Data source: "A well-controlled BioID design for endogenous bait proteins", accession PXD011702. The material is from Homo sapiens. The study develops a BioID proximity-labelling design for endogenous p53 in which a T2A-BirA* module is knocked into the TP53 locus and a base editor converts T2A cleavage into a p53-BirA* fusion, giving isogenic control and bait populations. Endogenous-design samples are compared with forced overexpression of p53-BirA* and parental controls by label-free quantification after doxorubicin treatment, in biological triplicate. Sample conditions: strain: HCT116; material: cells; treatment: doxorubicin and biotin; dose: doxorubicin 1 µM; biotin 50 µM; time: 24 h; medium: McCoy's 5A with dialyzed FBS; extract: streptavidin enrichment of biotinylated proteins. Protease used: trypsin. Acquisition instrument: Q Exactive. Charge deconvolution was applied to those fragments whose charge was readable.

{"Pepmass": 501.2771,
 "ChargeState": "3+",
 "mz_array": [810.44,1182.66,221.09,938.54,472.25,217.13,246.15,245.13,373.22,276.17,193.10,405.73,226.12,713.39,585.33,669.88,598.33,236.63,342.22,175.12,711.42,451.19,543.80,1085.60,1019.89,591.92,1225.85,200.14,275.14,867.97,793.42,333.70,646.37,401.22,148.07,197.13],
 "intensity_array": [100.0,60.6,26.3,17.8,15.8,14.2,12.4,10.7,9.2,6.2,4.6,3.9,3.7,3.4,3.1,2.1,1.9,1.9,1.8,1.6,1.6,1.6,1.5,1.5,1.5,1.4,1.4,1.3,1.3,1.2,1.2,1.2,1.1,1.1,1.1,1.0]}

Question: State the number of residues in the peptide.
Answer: It contains 13 residues.

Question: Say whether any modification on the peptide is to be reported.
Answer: No modifications to list.

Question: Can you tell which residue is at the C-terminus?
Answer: Arginine (R)

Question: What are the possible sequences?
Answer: YGVPFKPQIPEAR (99%)

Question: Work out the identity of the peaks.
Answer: 175.12 (y1); 246.15 (y2); 472.25 (y4); 236.63 (y4 2+); 585.33 (y5); 713.39 (y6); 810.44 (y7); 405.73 (y7 2+); 938.54 (y8); 1085.60 (y9); 1182.66 (y10); 669.88 (y12 2+); 221.09 (b2); 193.10 (a2); 197.13 (internal VP); 217.13 (internal PF-CO); 226.12 (internal PQ); 245.13 (internal PF); 276.17 (internal FK); 373.22 (internal PFK); 401.22 (internal GVPF); 598.33 (internal PFKPQ); 711.42 (internal PFKPQI)

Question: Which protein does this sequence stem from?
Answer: Targeting protein for Xklp2 (TPX2, Q9ULW0), residues 519 to 531.

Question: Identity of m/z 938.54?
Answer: The peak at m/z 938.54 belongs to y8, i.e. the last 8 residues (KPQIPEAR), charge 1+.

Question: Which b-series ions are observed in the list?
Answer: b2.